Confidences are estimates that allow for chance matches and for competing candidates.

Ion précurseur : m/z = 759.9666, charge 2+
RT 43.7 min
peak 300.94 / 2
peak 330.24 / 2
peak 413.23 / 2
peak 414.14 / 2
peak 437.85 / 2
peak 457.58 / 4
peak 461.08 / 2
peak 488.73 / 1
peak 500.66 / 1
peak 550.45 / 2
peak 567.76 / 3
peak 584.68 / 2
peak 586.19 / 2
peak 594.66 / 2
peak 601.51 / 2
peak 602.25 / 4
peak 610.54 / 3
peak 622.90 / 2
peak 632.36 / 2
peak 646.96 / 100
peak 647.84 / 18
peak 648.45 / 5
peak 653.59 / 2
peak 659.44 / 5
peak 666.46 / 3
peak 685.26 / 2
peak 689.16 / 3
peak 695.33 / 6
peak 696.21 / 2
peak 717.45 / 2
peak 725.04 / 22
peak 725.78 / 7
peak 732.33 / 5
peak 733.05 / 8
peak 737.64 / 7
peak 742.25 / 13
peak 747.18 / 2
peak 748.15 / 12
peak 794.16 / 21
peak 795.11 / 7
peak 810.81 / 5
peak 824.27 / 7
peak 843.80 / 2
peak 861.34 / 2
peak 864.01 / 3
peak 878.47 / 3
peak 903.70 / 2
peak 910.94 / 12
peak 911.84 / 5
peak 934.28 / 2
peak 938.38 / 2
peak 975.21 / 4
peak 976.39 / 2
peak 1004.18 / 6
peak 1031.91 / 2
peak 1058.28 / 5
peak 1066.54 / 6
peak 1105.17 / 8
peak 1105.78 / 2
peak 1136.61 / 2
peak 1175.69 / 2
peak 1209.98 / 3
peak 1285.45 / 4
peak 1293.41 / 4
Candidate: LIPEEIVPITPLGK, good
Mods: none; Mass error: +7.7 ppm; Intensity explained: 46%; Observed mass: 1517.919 Da
Explained peaks:
- y(12)^2, 646.96
- y(7), 725.04
- b(7), 794.16
- b(7) isotope, 795.11
- y(8), 824.27
- b(6), 695.33
- y(10), 1066.54
- b(9), 1004.18
- b(6) isotope, 696.21

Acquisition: The digesting enzyme was trypsin. Fragmentation was carried out by CID, with LTQ Orbitrap as the instrument. Fragment masses are of low resolution, good to about 0.5 m/z.